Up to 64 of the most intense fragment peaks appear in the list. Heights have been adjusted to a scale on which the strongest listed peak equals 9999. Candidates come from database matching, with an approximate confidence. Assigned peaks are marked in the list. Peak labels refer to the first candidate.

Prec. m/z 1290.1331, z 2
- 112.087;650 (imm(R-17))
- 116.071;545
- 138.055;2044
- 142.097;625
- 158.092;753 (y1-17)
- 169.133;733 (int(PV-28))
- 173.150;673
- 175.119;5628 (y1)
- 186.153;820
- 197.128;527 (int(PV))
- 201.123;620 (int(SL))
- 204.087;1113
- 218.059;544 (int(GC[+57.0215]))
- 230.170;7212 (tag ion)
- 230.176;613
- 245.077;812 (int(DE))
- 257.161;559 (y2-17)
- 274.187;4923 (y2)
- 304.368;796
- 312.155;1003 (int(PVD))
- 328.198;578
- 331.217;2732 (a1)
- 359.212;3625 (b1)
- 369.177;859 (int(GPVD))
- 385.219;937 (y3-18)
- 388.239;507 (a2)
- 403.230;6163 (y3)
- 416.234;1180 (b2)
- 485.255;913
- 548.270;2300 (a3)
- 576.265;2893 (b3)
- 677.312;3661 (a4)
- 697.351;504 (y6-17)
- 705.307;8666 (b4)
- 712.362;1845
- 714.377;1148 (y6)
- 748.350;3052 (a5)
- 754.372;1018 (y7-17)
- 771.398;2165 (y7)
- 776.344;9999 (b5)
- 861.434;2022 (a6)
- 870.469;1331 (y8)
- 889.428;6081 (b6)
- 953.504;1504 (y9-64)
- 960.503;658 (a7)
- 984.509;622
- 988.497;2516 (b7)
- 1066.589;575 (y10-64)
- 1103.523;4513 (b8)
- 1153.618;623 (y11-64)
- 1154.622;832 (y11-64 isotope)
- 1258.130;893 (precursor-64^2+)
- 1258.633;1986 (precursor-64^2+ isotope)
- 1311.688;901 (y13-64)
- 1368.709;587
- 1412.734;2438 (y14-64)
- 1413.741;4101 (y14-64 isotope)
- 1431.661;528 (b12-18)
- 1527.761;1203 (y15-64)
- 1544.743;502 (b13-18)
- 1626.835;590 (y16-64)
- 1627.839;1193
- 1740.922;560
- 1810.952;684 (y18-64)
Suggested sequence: [+229.1629]-EGC[+57.0215]EAIVDTGTSLM[+15.9949]VGPVDEVR, probability 99%
Mods: a TMT 6/10/11-plex tag on the N-terminus, carbamidomethylation on C3 and oxidation on M14 | Calculated mass: 2578.2458 Da | Precursor error: +2.3 ppm | Backbone bonds with an ion: 14 of 21 | From protein: Cathepsin D (CTSD, P07339) | Location: 288-309 | Residues the ladder does not order: T9-M14, P17-D19

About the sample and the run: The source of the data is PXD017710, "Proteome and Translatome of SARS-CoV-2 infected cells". The sample was obtained from Homo sapiens. Recorded for this sample: run type: fraction series; material: cells; fraction: 2. The peptides result from digestion with trypsin. The instrument was Q Exactive HF, and the fragmentation method was HCD.